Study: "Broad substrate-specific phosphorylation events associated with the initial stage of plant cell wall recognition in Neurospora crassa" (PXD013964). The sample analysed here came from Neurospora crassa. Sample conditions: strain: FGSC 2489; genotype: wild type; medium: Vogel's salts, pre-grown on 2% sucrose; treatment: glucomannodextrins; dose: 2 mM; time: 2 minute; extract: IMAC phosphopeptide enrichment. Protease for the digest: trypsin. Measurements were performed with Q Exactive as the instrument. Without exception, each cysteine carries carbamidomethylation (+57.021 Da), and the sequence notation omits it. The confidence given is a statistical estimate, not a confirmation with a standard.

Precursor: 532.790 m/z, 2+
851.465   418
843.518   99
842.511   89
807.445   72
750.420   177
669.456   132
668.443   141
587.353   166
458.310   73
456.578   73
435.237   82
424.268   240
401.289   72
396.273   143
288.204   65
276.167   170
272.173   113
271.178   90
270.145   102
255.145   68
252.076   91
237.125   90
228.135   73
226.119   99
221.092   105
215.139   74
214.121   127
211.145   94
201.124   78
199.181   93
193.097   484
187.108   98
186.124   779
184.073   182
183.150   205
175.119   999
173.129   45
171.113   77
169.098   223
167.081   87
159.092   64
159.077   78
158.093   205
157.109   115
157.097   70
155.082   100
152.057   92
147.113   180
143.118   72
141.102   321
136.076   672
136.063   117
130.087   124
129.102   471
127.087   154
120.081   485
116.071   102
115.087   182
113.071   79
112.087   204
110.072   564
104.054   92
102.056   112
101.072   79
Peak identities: y1 175.119, a2 186.124, immonium Y 136.076, y7 851.465, y1-NH3 158.093, immonium R-NH3 112.087, y6 750.420, y5 587.353, b2 214.121, y1-H2O 157.109, immonium E 102.056, y2-NH3 271.178, y3 401.289, y2 288.204
Interpretation: NVTYGELLR [99%]
Formula: C47H77N13O15
Monoisotopic mass: 1063.5662 Da
Cleavages seen: 6 of 8
Protein: Acetyl-coenzyme A synthetase (acu-5, P16929)
Stretches of unproven order: N1-V2, G5-E6